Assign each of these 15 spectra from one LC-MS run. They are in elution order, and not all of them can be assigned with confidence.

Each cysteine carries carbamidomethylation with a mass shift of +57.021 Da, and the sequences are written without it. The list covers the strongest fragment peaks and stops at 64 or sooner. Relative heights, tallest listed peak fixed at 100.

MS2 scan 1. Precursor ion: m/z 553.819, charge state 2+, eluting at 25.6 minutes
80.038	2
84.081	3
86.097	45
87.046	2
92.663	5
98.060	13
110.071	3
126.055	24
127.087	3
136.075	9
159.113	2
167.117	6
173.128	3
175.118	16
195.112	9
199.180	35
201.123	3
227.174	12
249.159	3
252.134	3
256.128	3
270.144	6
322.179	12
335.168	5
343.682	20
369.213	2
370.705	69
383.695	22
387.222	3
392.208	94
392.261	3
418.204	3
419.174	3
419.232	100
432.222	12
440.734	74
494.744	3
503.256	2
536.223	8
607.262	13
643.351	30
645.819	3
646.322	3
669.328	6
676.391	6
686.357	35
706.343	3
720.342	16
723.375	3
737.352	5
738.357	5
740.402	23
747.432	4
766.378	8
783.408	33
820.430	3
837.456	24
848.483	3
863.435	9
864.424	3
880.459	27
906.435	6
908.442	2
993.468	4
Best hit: LLPPPK(carb)NER, high
Annotation: 392.21 -> y6^2, 440.73 -> y7^2, 86.10 -> immonium L/I, 199.18 -> a2, 686.36 -> y5, 783.41 -> y6, 880.46 -> y7, 383.70 -> y6-NH3^2, 343.68 -> y5^2, 175.12 -> y1, 227.17 -> b2, 432.22 -> y7-NH3^2, 863.44 -> y7-NH3, 195.11 -> int(PP), 766.38 -> y6-NH3, 669.33 -> y5-NH3, 167.12 -> int(PP-CO), 335.17 -> y5-NH3^2, 418.20 -> y3

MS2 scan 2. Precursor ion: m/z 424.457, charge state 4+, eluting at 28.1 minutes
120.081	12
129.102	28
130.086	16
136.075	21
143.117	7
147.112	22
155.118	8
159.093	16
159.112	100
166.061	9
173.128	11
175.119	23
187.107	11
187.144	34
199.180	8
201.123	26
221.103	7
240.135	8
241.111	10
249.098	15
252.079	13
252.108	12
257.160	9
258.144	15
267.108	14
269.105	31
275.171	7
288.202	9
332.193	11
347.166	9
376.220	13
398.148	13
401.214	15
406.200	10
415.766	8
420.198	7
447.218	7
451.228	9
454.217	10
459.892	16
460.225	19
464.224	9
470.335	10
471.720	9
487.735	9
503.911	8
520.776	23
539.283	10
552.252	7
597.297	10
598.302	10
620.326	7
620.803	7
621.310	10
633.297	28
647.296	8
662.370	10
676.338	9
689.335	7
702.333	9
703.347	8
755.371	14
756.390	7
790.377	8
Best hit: SVMHEALHNHYTQK, very high
Annotation: 159.11 -> a2, 129.10 -> y1-H2O, 147.11 -> y1, 136.08 -> immonium Y, 460.23 -> y11^3 13C, 130.09 -> y1-NH3, 459.89 -> y11^3, 258.14 -> y2-NH3, 376.22 -> y3, 398.15 -> int(MHE), 187.11 -> b2, 539.28 -> y4, 621.31 -> y10^2 13C, 464.22 -> y7^2, 451.23 -> int(HEAL), 676.34 -> y5, 257.16 -> y2-H2O, 790.38 -> y6, 620.80 -> y10^2, 689.34 -> y11^2, 420.20 -> precursor-NH3^4, 275.17 -> y2

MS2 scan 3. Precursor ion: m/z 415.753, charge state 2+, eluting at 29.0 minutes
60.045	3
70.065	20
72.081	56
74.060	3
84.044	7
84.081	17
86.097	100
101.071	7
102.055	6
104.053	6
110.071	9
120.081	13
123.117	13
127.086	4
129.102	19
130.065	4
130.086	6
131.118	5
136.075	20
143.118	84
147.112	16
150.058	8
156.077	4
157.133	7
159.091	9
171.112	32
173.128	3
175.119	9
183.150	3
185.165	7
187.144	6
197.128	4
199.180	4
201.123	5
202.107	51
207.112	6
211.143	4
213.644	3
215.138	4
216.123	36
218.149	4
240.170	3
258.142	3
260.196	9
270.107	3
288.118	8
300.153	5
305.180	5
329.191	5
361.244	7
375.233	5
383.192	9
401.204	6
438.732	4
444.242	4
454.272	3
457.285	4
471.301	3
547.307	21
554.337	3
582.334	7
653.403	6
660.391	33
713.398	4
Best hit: AVLGETLK, very high
Annotation: 86.10 -> immonium L/I, 143.12 -> a2, 72.08 -> immonium V, 660.39 -> y6, 171.11 -> b2, 547.31 -> y5, 129.10 -> y1-H2O, 84.08 -> immonium K-NH3, 147.11 -> y1, 260.20 -> y2, 288.12 -> int(GET), 361.24 -> y3, 84.04 -> immonium E-H2O, 401.20 -> int(LGET), 102.06 -> immonium E, 130.09 -> y1-NH3, 187.14 -> int(TL-CO), 300.15 -> int(LGE), 215.14 -> int(TL), 197.13 -> int(TL-H2O), 270.11 -> int(GET-H2O), 74.06 -> immonium T

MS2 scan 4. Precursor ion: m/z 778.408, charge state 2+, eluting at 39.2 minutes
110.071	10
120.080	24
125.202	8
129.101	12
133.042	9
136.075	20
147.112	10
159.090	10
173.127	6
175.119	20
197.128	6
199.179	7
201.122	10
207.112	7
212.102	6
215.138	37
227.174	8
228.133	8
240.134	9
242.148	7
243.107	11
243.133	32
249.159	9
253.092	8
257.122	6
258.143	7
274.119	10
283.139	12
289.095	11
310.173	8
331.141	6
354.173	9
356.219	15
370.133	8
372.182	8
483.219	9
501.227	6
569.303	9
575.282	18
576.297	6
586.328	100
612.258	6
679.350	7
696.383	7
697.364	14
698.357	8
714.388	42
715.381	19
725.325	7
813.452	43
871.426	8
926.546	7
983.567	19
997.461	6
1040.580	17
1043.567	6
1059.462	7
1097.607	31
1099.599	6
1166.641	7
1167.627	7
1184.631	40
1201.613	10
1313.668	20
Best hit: unassigned

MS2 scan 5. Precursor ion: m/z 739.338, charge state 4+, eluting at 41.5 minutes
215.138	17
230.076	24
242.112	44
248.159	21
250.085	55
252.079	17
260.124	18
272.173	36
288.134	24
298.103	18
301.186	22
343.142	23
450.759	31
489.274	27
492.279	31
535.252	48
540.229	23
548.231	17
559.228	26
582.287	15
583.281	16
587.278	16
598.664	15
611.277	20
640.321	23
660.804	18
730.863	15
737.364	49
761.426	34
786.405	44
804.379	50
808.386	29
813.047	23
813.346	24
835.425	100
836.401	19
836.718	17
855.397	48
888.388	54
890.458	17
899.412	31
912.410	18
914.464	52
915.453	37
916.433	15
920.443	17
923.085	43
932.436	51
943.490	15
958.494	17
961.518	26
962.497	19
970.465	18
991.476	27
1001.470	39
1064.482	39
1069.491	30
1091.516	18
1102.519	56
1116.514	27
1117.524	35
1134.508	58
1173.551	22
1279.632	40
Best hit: STAMGAGGGHPEAFESSTPLHQAEDSQVR, high
Annotation: 932.44 -> y8, 804.38 -> y7, 535.25 -> y9^2, 855.40 -> y25^3, 242.11 -> b3-H2O, 1279.63 -> y11, 1064.48 -> y19^2, 1069.49 -> y9, 489.27 -> y4, 640.32 -> y11^2, 836.40 -> y24^3, 260.12 -> b3, 583.28 -> y10-NH3^2, 587.28 -> y5-NH3

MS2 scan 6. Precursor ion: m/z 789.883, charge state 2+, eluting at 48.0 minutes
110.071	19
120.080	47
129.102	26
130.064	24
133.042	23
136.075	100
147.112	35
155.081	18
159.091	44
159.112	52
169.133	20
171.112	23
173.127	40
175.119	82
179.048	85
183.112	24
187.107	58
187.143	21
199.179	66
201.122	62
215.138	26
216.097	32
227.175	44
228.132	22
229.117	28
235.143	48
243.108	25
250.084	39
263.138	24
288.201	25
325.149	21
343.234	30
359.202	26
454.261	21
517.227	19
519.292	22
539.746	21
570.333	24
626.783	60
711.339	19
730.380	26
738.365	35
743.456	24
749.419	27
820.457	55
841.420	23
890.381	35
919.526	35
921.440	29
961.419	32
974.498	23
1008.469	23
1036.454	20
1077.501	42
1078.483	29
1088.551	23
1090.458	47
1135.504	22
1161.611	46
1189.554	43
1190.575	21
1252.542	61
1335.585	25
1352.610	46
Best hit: LIYVEAEQVEDDR, high
Annotation: 136.08 -> immonium Y, 175.12 -> y1, 199.18 -> a2, 1090.46 -> y9, 227.18 -> b2, 890.38 -> y7, 961.42 -> y8

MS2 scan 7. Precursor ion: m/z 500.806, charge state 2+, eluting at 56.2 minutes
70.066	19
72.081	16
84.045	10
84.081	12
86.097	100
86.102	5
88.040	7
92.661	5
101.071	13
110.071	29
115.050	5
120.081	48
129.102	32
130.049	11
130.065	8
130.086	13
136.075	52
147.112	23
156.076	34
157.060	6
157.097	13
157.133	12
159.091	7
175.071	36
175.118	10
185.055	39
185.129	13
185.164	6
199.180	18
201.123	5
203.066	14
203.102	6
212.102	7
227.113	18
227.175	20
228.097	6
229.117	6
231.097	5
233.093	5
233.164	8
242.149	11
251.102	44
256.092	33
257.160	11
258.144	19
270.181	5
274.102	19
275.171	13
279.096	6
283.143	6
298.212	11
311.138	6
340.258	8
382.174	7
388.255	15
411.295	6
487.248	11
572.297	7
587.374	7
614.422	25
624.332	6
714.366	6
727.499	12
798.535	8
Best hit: DSALLLLQK, very high
Annotation: 86.10 -> immonium L/I, 185.06 -> b2-H2O, 175.07 -> a2, 256.09 -> b3-H2O, 129.10 -> y1-H2O, 614.42 -> y5, 147.11 -> y1, 258.14 -> y2-NH3, 274.10 -> b3, 388.26 -> y3, 203.07 -> b2, 275.17 -> y2, 101.07 -> immonium Q, 130.09 -> y1-NH3, 727.50 -> y6, 84.08 -> immonium K-NH3, 298.21 -> int(ALL), 257.16 -> y2-H2O, 84.05 -> immonium Q-NH3, 798.54 -> y7, 340.26 -> int(LLL), 88.04 -> a1, 411.30 -> int(ALLL)

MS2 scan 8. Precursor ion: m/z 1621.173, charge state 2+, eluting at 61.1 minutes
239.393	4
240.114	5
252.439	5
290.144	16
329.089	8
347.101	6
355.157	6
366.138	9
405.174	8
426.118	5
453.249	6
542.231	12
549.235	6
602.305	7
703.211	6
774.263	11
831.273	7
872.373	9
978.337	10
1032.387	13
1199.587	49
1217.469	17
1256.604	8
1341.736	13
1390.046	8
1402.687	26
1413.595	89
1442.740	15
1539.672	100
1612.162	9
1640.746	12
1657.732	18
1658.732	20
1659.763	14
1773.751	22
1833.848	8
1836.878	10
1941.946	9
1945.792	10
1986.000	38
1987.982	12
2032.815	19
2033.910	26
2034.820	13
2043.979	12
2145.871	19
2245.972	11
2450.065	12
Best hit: EGCVCDAGFVLSGDTCVPVGQCGCLHDDR via the M+1 peak, high
Annotation: 1413.60 -> y12, 1773.75 -> y15, 2032.82 -> y18, 2145.87 -> y19, 1217.47 -> y10, 290.14 -> y2, 1032.39 -> y8, 542.23 -> y4, 774.26 -> b7-H2O, 978.34 -> b9-H2O, 1945.79 -> y17, 1612.16 -> precursor-NH3^2, 872.37 -> y7, 405.17 -> y3, 329.09 -> b3-H2O, 831.27 -> b8-H2O, 703.21 -> b6-H2O, 347.10 -> b3

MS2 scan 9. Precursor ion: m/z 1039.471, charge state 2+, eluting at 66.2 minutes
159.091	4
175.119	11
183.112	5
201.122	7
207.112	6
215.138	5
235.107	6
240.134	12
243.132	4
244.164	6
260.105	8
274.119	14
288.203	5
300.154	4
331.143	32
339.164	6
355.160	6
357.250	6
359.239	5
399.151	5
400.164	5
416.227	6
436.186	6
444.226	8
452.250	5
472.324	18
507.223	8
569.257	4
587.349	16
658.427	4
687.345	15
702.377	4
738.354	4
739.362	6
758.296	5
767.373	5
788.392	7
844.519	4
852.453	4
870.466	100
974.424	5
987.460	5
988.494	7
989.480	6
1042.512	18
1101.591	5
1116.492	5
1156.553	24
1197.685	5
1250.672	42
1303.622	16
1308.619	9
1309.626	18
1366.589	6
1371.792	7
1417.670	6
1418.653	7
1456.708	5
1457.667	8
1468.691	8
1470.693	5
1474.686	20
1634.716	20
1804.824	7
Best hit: LCGLCGNFNGDPADDLALR, very high
Annotation: 870.47 -> y8, 331.14 -> b3, 1156.55 -> y11, 1474.69 -> y14, 1634.72 -> y15, 472.32 -> y4, 1042.51 -> y10, 587.35 -> y5, 1303.62 -> y12, 274.12 -> b2, 175.12 -> y1, 1457.67 -> y14-NH3, 444.23 -> b4, 1804.82 -> y17, 1417.67 -> y13, 288.20 -> y2, 359.24 -> y3, 758.30 -> b7-NH3, 974.42 -> y18-NH3^2, 399.15 -> int(DPAD), 702.38 -> y6, 300.15 -> int(DLA), 852.45 -> y8-H2O

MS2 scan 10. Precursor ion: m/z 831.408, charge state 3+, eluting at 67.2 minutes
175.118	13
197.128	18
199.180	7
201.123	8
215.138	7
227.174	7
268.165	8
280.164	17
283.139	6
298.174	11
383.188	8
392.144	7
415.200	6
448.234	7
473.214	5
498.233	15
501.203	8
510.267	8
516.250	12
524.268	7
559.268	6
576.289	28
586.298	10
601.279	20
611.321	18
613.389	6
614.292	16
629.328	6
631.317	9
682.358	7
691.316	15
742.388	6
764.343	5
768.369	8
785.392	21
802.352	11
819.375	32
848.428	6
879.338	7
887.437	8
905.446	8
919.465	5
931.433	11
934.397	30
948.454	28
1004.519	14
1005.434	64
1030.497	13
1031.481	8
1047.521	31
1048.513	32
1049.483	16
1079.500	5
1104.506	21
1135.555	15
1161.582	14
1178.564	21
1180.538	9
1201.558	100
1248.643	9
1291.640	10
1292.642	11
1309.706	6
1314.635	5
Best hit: FTDHLK(carb)YVMLPVADQDQCIR, high
Annotation: 1201.56 -> y10, 1005.43 -> y8, 819.38 -> y6, 1047.52 -> b8, 934.40 -> y7, 948.45 -> b7, 576.29 -> y4, 1104.51 -> y9, 785.39 -> b6, 1178.56 -> b9, 601.28 -> y10^2, 197.13 -> int(PV), 614.29 -> b5, 691.32 -> y5, 175.12 -> y1, 1030.50 -> b8-NH3, 1292.64 -> b10 13C, 931.43 -> b7-NH3, 802.35 -> y6-NH3, 586.30 -> a5, 1291.64 -> b10, 501.20 -> b4, 383.19 -> int(PVAD), 768.37 -> b6-NH3, 268.17 -> int(PVA), 448.23 -> y3, 524.27 -> b8^2, 559.27 -> y4-NH3, 1314.64 -> y11, 473.21 -> a4

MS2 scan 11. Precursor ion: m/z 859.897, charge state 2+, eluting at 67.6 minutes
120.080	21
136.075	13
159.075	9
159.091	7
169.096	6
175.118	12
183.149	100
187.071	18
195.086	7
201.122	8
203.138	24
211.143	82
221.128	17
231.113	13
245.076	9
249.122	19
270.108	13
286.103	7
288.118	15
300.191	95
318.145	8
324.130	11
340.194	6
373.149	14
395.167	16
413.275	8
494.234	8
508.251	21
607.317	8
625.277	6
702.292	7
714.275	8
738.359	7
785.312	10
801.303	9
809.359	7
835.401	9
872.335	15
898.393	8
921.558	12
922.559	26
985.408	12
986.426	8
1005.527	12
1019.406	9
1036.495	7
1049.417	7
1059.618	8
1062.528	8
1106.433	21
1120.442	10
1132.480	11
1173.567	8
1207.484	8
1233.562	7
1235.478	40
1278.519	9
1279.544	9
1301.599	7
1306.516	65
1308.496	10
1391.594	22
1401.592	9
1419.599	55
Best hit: GETFSCMVGHEALPLA, high
Annotation: 300.19 -> y3, 1306.52 -> b12, 1419.60 -> b13, 1235.48 -> b11, 203.14 -> y2, 120.08 -> immonium F, 1106.43 -> b10, 187.07 -> b2, 395.17 -> int(GHEA), 288.12 -> b3, 270.11 -> b3-H2O, 324.13 -> int(GHE), 159.08 -> a2, 1401.59 -> b13-H2O, 1278.52 -> a12, 1207.48 -> a11, 413.28 -> y4

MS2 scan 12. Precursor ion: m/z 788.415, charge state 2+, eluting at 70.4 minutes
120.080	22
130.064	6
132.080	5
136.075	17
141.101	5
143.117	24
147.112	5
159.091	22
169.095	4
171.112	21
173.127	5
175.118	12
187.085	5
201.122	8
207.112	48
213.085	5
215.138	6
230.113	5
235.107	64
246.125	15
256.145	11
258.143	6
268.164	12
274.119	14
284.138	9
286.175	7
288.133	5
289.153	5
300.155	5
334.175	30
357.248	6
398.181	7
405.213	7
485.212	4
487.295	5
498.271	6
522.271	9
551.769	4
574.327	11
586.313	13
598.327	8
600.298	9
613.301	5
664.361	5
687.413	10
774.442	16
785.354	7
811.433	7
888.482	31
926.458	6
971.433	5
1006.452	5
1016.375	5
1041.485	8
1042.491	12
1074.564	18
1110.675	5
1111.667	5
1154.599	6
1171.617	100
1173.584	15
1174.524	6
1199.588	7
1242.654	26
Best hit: SFVAPWNSLSLAQR, very high
Annotation: 1171.62 -> y10, 235.11 -> b2, 207.11 -> a2, 888.48 -> y8, 334.18 -> b3, 1242.65 -> y11, 143.12 -> int(VA-CO), 120.08 -> immonium F, 159.09 -> immonium W, 171.11 -> int(VA), 1074.56 -> y9, 774.44 -> y7, 586.31 -> y10^2, 175.12 -> y1, 268.16 -> int(VAP), 574.33 -> y5, 256.15 -> int(PW-CO), 687.41 -> y6, 284.14 -> int(PW), 201.12 -> int(SL), 398.18 -> int(PWN), 405.21 -> b4, 785.35 -> b7-NH3, 1154.60 -> y10-NH3, 173.13 -> int(SL-CO), 487.30 -> y4, 141.10 -> int(AP-CO), 485.21 -> int(PWNS), 169.10 -> int(AP)

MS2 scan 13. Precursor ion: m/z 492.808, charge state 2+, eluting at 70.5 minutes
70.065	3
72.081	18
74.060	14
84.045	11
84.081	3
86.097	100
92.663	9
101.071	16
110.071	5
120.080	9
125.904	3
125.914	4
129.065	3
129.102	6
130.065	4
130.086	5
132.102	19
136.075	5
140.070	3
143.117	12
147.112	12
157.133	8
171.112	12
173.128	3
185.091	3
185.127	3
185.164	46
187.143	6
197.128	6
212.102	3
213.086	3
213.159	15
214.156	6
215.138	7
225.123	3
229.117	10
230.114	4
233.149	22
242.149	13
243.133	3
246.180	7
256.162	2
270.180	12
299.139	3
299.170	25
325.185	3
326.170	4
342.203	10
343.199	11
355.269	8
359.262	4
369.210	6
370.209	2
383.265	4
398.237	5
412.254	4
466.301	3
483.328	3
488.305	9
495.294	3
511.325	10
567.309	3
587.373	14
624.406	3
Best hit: LVGIQIQTL, very high
Annotation: 86.10 -> immonium L/I, 185.16 -> a2, 299.17 -> int(GIQ), 233.15 -> y2, 132.10 -> y1, 72.08 -> immonium V, 101.07 -> immonium Q, 213.16 -> b2, 74.06 -> immonium T, 242.15 -> int(IQ), 270.18 -> b3, 143.12 -> int(GI-CO), 171.11 -> int(GI), 84.05 -> immonium Q-NH3, 343.20 -> y3-H2O, 511.33 -> b5, 355.27 -> a4, 215.14 -> y2-H2O, 214.16 -> int(IQ-CO), 398.24 -> int(VGIQ), 412.25 -> int(GIQI), 383.27 -> b4, 230.11 -> int(QT), 212.10 -> int(QT-H2O), 624.41 -> b6, 483.33 -> a5, 370.21 -> int(QIQ)

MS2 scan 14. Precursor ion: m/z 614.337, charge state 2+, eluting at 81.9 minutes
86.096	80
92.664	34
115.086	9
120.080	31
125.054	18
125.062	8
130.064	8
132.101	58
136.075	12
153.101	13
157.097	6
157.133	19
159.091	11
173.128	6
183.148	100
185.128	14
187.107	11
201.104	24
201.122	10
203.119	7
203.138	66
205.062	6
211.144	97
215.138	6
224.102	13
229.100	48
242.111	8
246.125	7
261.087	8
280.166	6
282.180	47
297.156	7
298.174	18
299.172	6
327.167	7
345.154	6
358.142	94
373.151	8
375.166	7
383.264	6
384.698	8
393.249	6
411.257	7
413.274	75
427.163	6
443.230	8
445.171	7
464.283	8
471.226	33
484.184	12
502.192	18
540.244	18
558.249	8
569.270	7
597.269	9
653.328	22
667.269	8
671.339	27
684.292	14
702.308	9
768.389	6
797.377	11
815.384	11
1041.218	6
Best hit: GSPMEISLPIAL, very high
Annotation: 358.14 -> int(PME), 86.10 -> immonium L/I, 413.27 -> y4, 203.14 -> y2, 132.10 -> y1, 282.18 -> int(PIA), 471.23 -> int(PMEI), 671.34 -> int(PMEISL), 298.17 -> int(SLP), 502.19 -> b5, 684.29 -> b7-H2O, 185.13 -> y2-H2O, 224.10 -> b3-H2O, 484.18 -> b5-H2O, 797.38 -> b8-H2O, 815.38 -> b8, 597.27 -> b6-H2O, 702.31 -> b7, 242.11 -> b3, 373.15 -> b4, 411.26 -> int(ISLP), 445.17 -> int(SPME), 345.15 -> a4, 280.17 -> int(SLP-H2O)

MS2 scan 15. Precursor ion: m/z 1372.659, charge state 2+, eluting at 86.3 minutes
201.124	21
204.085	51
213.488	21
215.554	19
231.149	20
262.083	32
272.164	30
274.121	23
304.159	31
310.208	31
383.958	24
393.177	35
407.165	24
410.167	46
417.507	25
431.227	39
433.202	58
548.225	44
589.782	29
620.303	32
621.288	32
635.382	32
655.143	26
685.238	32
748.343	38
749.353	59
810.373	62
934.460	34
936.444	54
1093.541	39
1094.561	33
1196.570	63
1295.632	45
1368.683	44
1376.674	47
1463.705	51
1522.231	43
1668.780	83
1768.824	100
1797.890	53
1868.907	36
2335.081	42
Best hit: ESATITCLVTGFSPADVFVQWMQ(deam)R, low or ESATITCLVTGFSPADVFVQ(deam)WMQR, very low
Too few site-determining ions to place the modification firmly.
Annotation (first sequence): 1668.78 -> y14, 749.35 -> y5, 1868.91 -> y16, 1094.56 -> y8, 621.29 -> y4, 304.16 -> y2

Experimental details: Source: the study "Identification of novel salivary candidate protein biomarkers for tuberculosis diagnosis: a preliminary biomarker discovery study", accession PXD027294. The sample was taken from Homo sapiens. Digest: trypsin. Acquired on Q Exactive with HCD.